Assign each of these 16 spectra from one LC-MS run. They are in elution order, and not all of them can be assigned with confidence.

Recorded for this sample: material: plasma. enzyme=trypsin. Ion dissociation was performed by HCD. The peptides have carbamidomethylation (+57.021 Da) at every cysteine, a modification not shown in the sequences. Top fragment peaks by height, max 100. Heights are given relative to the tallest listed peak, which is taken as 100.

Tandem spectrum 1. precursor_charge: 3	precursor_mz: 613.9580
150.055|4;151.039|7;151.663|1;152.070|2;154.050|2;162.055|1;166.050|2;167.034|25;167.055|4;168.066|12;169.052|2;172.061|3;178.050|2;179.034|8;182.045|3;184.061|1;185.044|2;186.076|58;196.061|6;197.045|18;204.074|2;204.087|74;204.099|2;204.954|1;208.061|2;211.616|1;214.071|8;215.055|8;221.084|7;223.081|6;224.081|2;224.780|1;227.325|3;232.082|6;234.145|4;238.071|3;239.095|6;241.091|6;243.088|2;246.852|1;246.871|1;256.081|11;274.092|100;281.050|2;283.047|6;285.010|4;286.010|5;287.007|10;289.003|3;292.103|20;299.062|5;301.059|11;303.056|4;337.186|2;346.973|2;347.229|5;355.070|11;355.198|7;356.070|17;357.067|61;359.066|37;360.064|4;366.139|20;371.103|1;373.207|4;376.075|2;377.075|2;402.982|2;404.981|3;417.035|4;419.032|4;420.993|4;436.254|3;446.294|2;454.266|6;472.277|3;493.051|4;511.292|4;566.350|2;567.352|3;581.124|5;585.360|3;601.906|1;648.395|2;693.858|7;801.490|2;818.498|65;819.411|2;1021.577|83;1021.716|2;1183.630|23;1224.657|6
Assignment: VATTVISK + O-linked sugar of composition HexNAc2Hex2NeuAc1 (+1021.360 Da) (site open) (probable)
Fragment ions: 168.066 (HexNAc-2H2O); 186.076 (HexNAc-H2O); 204.087 (HexNAc); 234.145 (y2); 274.092 (NeuAc-H2O); 292.103 (NeuAc); 347.229 (y3); 355.198 (b4-H2O); 366.139 (HexHexNAc); 373.207 (b4); 446.294 (y4); 454.266 (b5-H2O); 472.277 (b5); 511.292 (Y1^2+); 567.352 (b6-H2O); 585.360 (b6); 648.395 (y6); 818.498 (Y0); 1021.577 (Y1)

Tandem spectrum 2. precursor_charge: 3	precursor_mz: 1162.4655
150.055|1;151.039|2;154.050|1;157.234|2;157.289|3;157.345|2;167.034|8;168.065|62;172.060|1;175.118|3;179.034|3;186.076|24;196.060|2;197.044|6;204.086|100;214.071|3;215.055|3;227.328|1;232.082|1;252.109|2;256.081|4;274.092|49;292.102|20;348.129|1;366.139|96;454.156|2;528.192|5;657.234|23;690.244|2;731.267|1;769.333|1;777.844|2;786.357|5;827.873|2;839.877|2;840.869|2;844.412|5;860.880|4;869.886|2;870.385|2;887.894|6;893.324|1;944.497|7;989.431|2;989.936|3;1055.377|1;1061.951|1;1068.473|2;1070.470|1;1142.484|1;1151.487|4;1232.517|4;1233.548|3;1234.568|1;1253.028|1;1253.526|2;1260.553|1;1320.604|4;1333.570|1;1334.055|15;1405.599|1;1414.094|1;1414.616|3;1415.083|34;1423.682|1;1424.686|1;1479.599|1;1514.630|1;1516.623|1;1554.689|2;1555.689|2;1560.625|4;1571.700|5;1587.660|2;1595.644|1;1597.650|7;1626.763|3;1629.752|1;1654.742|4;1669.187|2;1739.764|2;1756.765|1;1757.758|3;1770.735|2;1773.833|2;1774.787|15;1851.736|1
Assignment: N[+1913.6770]HSCEPCQTLAVR (probable)
Fragment ions: 168.065 (HexNAc-2H2O); 175.118 (y1); 186.076 (HexNAc-H2O); 204.086 (HexNAc); 252.109 (b2); 274.092 (NeuAc-H2O); 292.102 (NeuAc); 366.139 (HexHexNAc); 528.192 (Hex2HexNAc); 657.234 (HexHexNAcNeuAc); 786.357 (Y0^2+); 887.894 (Y1^2+); 944.497 (y8); 989.431 (Y2^2+); 989.936 (Y2^2+ M+1); 1070.470 (Y3^2+); 1151.487 (Y4^2+); 1232.517 (Y5^2+); 1320.604 (y11); 1571.700 (Y0); 1774.787 (Y1)

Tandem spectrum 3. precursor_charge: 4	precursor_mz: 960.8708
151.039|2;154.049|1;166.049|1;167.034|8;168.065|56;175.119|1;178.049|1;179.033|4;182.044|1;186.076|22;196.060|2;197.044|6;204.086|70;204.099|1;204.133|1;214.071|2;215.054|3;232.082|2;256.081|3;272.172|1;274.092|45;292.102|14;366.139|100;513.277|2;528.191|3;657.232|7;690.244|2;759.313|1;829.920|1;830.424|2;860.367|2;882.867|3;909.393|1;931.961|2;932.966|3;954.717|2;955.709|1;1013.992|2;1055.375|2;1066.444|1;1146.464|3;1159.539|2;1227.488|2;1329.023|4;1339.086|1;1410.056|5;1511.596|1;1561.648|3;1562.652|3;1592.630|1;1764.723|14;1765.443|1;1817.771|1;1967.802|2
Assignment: ISEEN[+2278.8092]ETTCYMGK (probable)
Fragment ions: 168.065 (HexNAc-2H2O); 186.076 (HexNAc-H2O); 204.086 (HexNAc); 204.133 (y2); 274.092 (NeuAc-H2O); 292.102 (NeuAc); 366.139 (HexHexNAc); 528.191 (Hex2HexNAc); 657.232 (HexHexNAcNeuAc); 759.313 (y6); 860.367 (y7); 882.867 (Y1^2+); 1146.464 (Y4^2+); 1227.488 (b10); 1561.648 (Y0); 1562.652 (Y0 M+1); 1764.723 (Y1); 1967.802 (Y2)

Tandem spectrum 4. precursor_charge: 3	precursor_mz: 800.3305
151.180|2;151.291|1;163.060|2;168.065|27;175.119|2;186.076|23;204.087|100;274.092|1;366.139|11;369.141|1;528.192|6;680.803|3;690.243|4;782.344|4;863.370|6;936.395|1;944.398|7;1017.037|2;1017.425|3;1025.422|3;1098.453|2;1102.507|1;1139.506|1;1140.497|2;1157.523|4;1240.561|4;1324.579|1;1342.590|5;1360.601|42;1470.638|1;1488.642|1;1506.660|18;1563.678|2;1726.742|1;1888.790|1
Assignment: unknown

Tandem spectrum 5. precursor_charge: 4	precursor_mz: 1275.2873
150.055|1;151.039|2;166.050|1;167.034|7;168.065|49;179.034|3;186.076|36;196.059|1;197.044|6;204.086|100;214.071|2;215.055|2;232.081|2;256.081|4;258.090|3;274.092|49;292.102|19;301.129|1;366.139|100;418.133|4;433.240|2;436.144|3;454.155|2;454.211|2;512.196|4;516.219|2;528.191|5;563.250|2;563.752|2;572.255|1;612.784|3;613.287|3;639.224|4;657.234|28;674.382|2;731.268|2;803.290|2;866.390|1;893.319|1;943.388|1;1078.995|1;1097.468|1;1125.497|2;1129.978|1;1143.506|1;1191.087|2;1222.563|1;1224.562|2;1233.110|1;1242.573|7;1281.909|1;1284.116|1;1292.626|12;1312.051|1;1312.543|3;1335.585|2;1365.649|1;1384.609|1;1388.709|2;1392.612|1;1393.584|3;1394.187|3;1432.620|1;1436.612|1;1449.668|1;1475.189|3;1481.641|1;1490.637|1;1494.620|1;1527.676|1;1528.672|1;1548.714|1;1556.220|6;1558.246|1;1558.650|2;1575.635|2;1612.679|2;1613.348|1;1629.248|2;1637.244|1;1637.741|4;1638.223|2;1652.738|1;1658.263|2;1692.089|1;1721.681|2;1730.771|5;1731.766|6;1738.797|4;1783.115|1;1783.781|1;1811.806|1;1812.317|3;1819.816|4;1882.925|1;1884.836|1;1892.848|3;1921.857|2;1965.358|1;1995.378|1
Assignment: no confident match

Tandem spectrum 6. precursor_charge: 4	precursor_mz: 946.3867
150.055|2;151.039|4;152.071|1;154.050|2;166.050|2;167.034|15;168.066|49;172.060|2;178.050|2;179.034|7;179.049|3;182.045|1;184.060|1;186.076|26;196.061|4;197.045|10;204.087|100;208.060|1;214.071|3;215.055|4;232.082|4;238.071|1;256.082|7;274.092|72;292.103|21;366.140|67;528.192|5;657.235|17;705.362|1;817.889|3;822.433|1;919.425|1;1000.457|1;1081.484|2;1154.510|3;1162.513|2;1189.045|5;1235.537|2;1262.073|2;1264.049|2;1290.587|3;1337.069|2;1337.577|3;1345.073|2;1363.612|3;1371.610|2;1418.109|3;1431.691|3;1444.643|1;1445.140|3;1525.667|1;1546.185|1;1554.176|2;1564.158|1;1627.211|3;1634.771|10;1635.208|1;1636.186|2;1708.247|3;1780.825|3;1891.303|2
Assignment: unassigned

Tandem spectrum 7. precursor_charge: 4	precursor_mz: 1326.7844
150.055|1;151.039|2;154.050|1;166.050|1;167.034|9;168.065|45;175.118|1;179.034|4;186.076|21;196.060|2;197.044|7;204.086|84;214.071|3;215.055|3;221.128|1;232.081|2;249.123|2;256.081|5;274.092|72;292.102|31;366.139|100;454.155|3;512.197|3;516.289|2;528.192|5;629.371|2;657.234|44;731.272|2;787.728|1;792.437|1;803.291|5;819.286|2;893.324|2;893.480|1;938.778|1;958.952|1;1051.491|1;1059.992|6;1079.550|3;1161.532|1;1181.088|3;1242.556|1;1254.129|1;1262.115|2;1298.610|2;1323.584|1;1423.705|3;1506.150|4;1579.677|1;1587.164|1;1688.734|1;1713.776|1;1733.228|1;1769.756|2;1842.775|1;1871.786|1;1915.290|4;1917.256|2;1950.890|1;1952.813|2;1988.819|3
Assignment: QDQCIYNTTYLNVQR plus an N-glycan near 3388 Da; its composition is open (probable)
Fragment ions: 168.065 (HexNAc-2H2O); 175.118 (y1); 186.076 (HexNAc-H2O); 204.086 (HexNAc); 274.092 (NeuAc-H2O); 292.102 (NeuAc); 366.139 (HexHexNAc); 516.289 (y4); 528.192 (Hex2HexNAc); 629.371 (y5); 657.234 (HexHexNAcNeuAc); 792.437 (y6); 893.480 (y7); 1059.992 (Y1^2+); 1161.532 (Y2^2+); 1242.556 (Y3^2+); 1323.584 (Y4^2+)

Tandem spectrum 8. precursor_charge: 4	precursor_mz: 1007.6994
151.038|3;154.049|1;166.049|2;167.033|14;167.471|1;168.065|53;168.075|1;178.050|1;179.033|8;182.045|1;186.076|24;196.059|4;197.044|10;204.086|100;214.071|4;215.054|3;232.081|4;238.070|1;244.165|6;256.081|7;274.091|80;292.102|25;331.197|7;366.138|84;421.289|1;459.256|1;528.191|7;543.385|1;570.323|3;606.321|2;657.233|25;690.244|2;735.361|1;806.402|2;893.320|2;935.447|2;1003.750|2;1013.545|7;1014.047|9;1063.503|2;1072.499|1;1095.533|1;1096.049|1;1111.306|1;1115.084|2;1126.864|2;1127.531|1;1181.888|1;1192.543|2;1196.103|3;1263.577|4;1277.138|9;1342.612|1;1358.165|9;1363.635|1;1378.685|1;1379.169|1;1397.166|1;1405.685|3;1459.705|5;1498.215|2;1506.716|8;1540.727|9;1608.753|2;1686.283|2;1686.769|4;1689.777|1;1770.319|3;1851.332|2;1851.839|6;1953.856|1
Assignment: LPTQNITFQTESSVAEQEAEFQSPK, glycosylated (about 1216 Da of glycan, composition uncertain), taking the precursor as the M+2 isotope peak (probable)
Fragment ions: 168.065 (HexNAc-2H2O); 186.076 (HexNAc-H2O); 204.086 (HexNAc); 244.165 (y2); 331.197 (y3); 366.138 (HexHexNAc); 459.256 (y4); 528.191 (Hex2HexNAc); 606.321 (y5); 735.361 (y6); 806.402 (y7); 935.447 (y8); 1063.503 (y9); 1072.499 (Y2^3+); 1192.543 (y10); 1263.577 (y11); 1506.716 (Y1^2+); 1770.319 (Y4^2+); 1851.332 (Y5^2+); 1851.839 (Y5^2+ M+1)

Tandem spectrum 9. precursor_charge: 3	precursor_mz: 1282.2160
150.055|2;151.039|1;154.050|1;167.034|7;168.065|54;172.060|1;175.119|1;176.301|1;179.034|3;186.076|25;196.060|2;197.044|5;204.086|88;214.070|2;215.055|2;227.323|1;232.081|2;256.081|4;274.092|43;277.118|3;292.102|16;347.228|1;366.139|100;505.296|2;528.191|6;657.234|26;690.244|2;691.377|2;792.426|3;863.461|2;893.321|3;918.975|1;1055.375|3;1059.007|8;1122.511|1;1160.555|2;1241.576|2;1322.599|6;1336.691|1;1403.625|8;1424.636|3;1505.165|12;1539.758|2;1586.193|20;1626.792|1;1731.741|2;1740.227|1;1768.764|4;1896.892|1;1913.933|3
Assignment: FEVDSPVYNATWSASLK carrying about 1931 Da of N-glycan of unsettled composition (probable)
Fragment ions: 168.065 (HexNAc-2H2O); 186.076 (HexNAc-H2O); 204.086 (HexNAc); 277.118 (b2); 347.228 (y3); 366.139 (HexHexNAc); 505.296 (y5); 528.191 (Hex2HexNAc); 691.377 (y6); 792.426 (y7); 863.461 (y8); 1059.007 (Y1^2+); 1122.511 (b10); 1160.555 (Y2^2+); 1241.576 (Y3^2+); 1322.599 (Y4^2+); 1336.691 (y12); 1403.625 (Y5^2+); 1913.933 (Y0)

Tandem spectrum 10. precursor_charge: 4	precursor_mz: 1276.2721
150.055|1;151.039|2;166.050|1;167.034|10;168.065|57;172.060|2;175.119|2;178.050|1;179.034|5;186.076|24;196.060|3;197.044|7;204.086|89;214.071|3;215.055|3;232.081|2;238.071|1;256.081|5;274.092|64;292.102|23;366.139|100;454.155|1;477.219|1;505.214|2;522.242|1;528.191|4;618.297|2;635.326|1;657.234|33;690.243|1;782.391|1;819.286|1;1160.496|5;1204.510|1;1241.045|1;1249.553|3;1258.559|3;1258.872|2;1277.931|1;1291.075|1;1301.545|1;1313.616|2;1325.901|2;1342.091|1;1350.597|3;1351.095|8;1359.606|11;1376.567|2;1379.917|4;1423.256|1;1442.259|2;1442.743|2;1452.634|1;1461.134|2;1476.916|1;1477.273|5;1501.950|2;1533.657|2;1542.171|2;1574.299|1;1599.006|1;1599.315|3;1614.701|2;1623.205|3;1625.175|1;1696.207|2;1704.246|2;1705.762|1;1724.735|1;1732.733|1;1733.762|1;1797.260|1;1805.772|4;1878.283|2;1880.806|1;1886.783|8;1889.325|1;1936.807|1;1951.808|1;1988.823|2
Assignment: QQQHLFGSNVTDCSGNFCLFR carrying about 2587 Da of N-glycan of unsettled composition (probable)
Fragment ions: 168.065 (HexNAc-2H2O); 175.119 (y1); 186.076 (HexNAc-H2O); 204.086 (HexNAc); 274.092 (NeuAc-H2O); 292.102 (NeuAc); 366.139 (HexHexNAc); 505.214 (b4-NH3); 522.242 (b4); 528.191 (Hex2HexNAc); 618.297 (b5-NH3); 635.326 (b5); 657.234 (HexHexNAcNeuAc); 782.391 (b6); 1160.496 (y9); 1359.606 (Y1^2+); 1376.567 (y11); 1461.134 (Y2^2+); 1542.171 (Y3^2+); 1623.205 (Y4^2+); 1880.806 (y16)

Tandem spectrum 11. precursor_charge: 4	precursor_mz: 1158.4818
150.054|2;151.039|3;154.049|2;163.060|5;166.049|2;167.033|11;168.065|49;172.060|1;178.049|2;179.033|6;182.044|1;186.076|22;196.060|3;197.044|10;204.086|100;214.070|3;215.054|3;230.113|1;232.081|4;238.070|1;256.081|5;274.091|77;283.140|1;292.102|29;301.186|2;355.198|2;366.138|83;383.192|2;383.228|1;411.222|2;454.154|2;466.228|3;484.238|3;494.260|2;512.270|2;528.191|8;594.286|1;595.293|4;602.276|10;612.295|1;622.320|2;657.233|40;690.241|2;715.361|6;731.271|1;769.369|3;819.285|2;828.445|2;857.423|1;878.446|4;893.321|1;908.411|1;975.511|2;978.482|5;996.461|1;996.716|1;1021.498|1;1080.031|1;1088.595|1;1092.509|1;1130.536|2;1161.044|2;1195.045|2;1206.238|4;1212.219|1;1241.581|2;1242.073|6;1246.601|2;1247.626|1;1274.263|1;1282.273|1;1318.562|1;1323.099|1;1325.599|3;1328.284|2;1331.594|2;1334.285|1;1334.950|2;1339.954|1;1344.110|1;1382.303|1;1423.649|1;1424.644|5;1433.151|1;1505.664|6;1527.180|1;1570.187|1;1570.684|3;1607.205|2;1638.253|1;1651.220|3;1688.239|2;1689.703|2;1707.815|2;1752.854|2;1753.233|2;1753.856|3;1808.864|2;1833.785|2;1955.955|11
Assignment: YTGNASALFILPDQDK, glycosylated (about 2878 Da of glycan, composition uncertain) (probable)
Fragment ions: 168.065 (HexNAc-2H2O); 186.076 (HexNAc-H2O); 204.086 (HexNAc); 230.113 (internal-ASA); 274.091 (NeuAc-H2O); 292.102 (NeuAc); 366.138 (HexHexNAc); 528.191 (Hex2HexNAc); 602.276 (y5); 657.233 (HexHexNAcNeuAc); 715.361 (y6); 828.445 (y7); 908.411 (b9-NH3); 975.511 (y8); 978.482 (Y1^2+); 1021.498 (b10-NH3); 1088.595 (y9); 1161.044 (Y3^2+); 1242.073 (Y4^2+); 1323.099 (Y5^2+); 1955.955 (Y1)

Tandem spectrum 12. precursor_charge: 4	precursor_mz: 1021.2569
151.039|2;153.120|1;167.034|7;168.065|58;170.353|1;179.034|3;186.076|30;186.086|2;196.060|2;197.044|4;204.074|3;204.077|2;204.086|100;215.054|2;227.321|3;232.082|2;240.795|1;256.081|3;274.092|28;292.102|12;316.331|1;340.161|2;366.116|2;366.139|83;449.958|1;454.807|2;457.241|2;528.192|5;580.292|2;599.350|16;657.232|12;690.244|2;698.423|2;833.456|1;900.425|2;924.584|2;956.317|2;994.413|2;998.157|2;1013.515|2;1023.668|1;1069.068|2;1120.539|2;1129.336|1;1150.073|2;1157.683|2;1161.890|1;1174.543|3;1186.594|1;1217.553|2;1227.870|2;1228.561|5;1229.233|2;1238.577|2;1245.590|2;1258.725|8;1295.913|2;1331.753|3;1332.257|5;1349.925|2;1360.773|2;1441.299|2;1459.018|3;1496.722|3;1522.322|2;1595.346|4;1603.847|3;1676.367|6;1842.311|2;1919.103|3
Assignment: VGQLQLSHNLSLVILVPQNLK plus an N-glycan near 1769 Da; its composition is open (probable)
Fragment ions: 168.065 (HexNAc-2H2O); 186.076 (HexNAc-H2O); 186.086 (internal-GQ); 204.086 (HexNAc); 340.161 (internal-PQN); 366.139 (HexHexNAc); 528.192 (Hex2HexNAc); 599.350 (y5); 698.423 (y6); 924.584 (y8); 1023.668 (y9); 1258.725 (Y1^2+); 1331.753 (Y1+Fuc^2+); 1332.257 (Y1+Fuc^2+ M+1); 1441.299 (Y3^2+); 1522.322 (Y4^2+)

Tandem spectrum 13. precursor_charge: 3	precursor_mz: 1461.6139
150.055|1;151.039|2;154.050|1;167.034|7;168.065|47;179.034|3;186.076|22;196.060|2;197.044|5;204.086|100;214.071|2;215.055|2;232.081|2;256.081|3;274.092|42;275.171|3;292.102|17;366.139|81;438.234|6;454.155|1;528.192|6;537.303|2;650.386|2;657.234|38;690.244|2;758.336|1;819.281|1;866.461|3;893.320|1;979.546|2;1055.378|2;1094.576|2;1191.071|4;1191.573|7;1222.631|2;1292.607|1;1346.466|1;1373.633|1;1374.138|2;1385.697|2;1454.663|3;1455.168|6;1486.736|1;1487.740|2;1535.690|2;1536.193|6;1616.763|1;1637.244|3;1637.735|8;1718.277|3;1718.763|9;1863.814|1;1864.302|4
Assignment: SLTFN[+2204.7724]ETYQDISELVYGAK (probable)
Fragment ions: 168.065 (HexNAc-2H2O); 186.076 (HexNAc-H2O); 204.086 (HexNAc); 274.092 (NeuAc-H2O); 275.171 (y3); 292.102 (NeuAc); 366.139 (HexHexNAc); 438.234 (y4); 528.192 (Hex2HexNAc); 537.303 (y5); 650.386 (y6); 657.234 (HexHexNAcNeuAc); 866.461 (y8); 979.546 (y9); 1094.576 (y10); 1191.071 (Y1^2+); 1191.573 (Y1^2+ M+1); 1222.631 (y11); 1292.607 (Y2^2+); 1373.633 (Y3^2+); 1374.138 (Y3^2+ M+1); 1385.697 (y12); 1454.663 (Y4^2+); 1455.168 (Y4^2+ M+1); 1486.736 (y13); 1487.740 (y13 M+1); 1535.690 (Y5^2+); 1536.193 (Y5^2+ M+1)

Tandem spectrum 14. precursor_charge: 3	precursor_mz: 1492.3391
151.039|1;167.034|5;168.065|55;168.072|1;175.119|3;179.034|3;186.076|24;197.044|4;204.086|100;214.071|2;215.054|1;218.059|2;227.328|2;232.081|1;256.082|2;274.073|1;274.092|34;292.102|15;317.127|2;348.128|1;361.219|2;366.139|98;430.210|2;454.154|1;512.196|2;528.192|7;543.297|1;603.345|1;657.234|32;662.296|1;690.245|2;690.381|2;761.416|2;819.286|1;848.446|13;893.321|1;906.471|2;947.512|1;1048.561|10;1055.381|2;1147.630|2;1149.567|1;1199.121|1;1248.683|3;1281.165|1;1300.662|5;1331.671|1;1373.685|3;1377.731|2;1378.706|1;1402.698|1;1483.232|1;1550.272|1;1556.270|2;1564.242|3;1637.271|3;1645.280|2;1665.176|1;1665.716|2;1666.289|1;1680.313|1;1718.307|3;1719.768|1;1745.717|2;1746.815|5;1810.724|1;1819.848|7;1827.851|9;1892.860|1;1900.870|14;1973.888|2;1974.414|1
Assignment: GCVLLSYLNETVTVSASLESVR, glycosylated (about 2077 Da of glycan, composition uncertain), taking the precursor as the M+1 isotope peak (probable)
Fragment ions: 168.065 (HexNAc-2H2O); 175.119 (y1); 186.076 (HexNAc-H2O); 204.086 (HexNAc); 218.059 (b2); 317.127 (b3); 361.219 (y3); 366.139 (HexHexNAc); 430.210 (b4); 512.196 (HexHexNAcFuc); 528.192 (Hex2HexNAc); 543.297 (b5); 603.345 (y5); 690.381 (y6); 761.416 (y7); 848.446 (y8); 906.471 (b8); 947.512 (y9); 1048.561 (y10); 1147.630 (y11); 1149.567 (b10); 1199.121 (Y0^2+); 1248.683 (y12); 1300.662 (Y1^2+); 1331.671 (b12-H2O); 1373.685 (Y1+Fuc^2+); 1377.731 (y13); 1483.232 (Y3^2+); 1564.242 (Y4^2+); 1645.280 (Y5^2+)

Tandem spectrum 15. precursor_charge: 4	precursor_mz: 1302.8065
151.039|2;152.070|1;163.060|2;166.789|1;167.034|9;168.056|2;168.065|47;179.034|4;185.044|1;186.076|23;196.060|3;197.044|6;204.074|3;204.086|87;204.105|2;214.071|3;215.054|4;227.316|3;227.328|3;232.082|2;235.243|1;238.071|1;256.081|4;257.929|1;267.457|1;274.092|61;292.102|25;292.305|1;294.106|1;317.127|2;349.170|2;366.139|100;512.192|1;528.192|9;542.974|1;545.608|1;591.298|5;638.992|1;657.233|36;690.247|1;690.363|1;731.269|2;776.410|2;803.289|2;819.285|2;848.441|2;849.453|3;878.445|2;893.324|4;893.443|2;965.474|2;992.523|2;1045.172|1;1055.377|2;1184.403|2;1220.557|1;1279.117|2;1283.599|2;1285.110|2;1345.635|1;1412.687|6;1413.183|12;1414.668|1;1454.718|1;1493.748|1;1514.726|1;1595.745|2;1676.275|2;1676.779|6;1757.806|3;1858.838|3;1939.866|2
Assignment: VYLQGLIDCYLFGN[+2586.9200]SSTVLEDSK (probable)
Fragment ions: 168.065 (HexNAc-2H2O); 186.076 (HexNAc-H2O); 204.086 (HexNAc); 274.092 (NeuAc-H2O); 292.102 (NeuAc); 349.170 (y3); 366.139 (HexHexNAc); 512.192 (HexHexNAcFuc); 528.192 (Hex2HexNAc); 591.298 (y5); 657.233 (HexHexNAcNeuAc); 690.363 (y6); 878.445 (y8); 965.474 (y9); 1283.599 (y12); 1412.687 (Y1^2+); 1413.183 (Y1^2+ M+1); 1676.275 (Y4^2+); 1676.779 (Y4^2+ M+1)

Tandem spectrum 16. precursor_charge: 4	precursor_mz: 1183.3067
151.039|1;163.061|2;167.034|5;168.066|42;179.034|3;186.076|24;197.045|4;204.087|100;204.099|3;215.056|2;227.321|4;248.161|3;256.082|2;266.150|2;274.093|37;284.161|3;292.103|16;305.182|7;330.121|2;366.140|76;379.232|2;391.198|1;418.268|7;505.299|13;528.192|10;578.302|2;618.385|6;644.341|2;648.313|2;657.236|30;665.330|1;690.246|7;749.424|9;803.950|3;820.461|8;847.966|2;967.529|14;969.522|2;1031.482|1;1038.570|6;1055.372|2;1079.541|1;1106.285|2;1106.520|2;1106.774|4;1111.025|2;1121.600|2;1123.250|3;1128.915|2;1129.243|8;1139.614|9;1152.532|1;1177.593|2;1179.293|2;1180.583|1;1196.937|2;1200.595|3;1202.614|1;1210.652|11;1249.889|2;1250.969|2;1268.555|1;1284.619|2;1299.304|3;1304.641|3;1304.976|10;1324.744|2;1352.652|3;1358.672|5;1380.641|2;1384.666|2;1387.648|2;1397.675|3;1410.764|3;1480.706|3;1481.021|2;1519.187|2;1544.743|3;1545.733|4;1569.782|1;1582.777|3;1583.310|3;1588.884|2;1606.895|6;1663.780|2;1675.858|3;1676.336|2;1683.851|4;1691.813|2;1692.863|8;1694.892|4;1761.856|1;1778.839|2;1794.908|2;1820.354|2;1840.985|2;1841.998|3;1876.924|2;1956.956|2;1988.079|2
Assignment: QLAHQSNSTNIFFSPVSIATAFAMLSLGTK, glycosylated (about 1549 Da of glycan, composition uncertain) (probable)
Fragment ions: 168.066 (HexNAc-2H2O); 186.076 (HexNAc-H2O); 204.087 (HexNAc); 248.161 (y2); 266.150 (internal-SPV-H2O); 274.093 (NeuAc-H2O); 284.161 (internal-SPV); 292.103 (NeuAc); 305.182 (y3); 366.140 (HexHexNAc); 391.198 (internal-ATAF); 418.268 (y4); 505.299 (y5); 528.192 (Hex2HexNAc); 578.302 (b5); 618.385 (y6); 648.313 (b6-NH3); 657.236 (HexHexNAcNeuAc); 665.330 (b6); 749.424 (y7); 803.950 (y16^2+); 820.461 (y8); 967.529 (y9); 1038.570 (y10); 1121.600 (y11-H2O); 1128.915 (Y1^3+); 1129.243 (Y1^3+ M+1); 1139.614 (y11); 1210.652 (y12); 1304.641 (Y4^3+); 1304.976 (Y4^3+ M+1); 1358.672 (Y5^3+); 1410.764 (y14); 1588.884 (y16-H2O); 1606.895 (y16); 1692.863 (Y1^2+); 1840.985 (y18); 1841.998 (y18 M+1); 1988.079 (y19)